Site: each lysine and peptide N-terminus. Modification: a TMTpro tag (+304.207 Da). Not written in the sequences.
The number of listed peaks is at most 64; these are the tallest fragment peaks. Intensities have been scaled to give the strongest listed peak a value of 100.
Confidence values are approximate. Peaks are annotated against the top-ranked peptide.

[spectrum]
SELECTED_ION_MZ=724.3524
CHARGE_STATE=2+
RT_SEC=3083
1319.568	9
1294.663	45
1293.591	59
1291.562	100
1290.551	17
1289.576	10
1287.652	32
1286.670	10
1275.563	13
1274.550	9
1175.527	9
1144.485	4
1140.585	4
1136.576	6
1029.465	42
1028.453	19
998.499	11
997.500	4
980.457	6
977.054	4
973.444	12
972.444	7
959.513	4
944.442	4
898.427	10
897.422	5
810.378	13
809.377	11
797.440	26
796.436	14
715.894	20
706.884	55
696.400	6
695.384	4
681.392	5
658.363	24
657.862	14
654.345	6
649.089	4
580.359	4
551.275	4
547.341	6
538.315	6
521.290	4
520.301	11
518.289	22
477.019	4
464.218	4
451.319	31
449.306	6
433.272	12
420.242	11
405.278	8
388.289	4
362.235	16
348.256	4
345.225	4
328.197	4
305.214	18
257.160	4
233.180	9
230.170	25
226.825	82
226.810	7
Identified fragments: {"y(2)-NH3": 257.160, "intact tag": 305.214, "y(3)-NH3": 328.197, "y(3)": 345.225, "b(1)": 420.242, "b(2)": 551.275, "b(5)": 809.377, "y(7)": 810.378, "y(8)": 897.422, "a(6)": 944.442, "b(6)": 972.444, "y(9)": 1028.453}
Candidate: DMSNGYMAVR
ID confidence: fairly high
Formula: C54[13C]7H99N15[15N]2O19S2
Theoretical neutral mass: 1446.6920 Da
Error: -1.2 ppm
Matched intensity: 11%
Measured neutral mass: 1446.690 Da
Residues the ladder does not order: N4-G5, A8-R10

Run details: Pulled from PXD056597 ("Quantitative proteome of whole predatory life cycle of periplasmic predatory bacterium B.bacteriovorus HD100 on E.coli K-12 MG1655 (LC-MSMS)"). The biological source of the sample is Bdellovibrio bacteriovorus HD100. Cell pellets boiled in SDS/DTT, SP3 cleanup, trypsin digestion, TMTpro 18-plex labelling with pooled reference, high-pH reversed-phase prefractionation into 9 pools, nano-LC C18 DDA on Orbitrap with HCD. Experimental condition: strain: HD100 and K-12 MG1655; material: cell pellet; genotype: wild type; medium: Ca/HEPES buffer. Proteins were cut into peptides with trypsin. Which instrument? Orbitrap Fusion Lumos.